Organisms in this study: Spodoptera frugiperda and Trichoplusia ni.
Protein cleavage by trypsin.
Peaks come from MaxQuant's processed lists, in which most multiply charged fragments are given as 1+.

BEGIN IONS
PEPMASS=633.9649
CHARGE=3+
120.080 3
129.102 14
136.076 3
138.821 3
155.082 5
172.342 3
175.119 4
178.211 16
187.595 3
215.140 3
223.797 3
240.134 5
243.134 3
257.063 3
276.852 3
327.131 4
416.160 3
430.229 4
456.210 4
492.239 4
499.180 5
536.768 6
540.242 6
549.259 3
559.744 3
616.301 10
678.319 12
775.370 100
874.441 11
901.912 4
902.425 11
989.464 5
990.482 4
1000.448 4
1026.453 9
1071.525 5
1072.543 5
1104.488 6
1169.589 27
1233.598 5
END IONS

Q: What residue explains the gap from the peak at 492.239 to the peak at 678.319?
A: Here the gap is 186.080, a match for tryptophan (W) with its residue mass of 186.079.

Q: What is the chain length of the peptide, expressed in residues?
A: The peptide has 16 residues.

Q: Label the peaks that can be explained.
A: 175.119 y1 +R, 492.239 y3 +WM, 678.319 y4 +W, 775.370 y5 +P, 874.441 y6 +V, 989.464 y7 +D, 1104.488 y8 +D, 901.912 y15^2, 155.082 b2 +PG, 327.131 b4 +GD, 540.242 b6 +NV, 456.210 b9^2 +QKD, 1026.453 b10 +D

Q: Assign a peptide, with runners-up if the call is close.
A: PGGDNVQKDDVPWWMR
ID confidence: 0.99

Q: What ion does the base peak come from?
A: The ion y5 gives the peak at m/z 775.370; it corresponds to the last 5 residues (PWWMR), charge 1+.

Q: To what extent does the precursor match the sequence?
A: m/z (calc) = 633.9651; error = -0.3 ppm.

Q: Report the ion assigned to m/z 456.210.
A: Ion b9^2 is the peak at m/z 456.210: the first 9 residues (PGGDNVQKD), charge 2+.

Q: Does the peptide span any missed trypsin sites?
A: The sequence shows 1: after K8.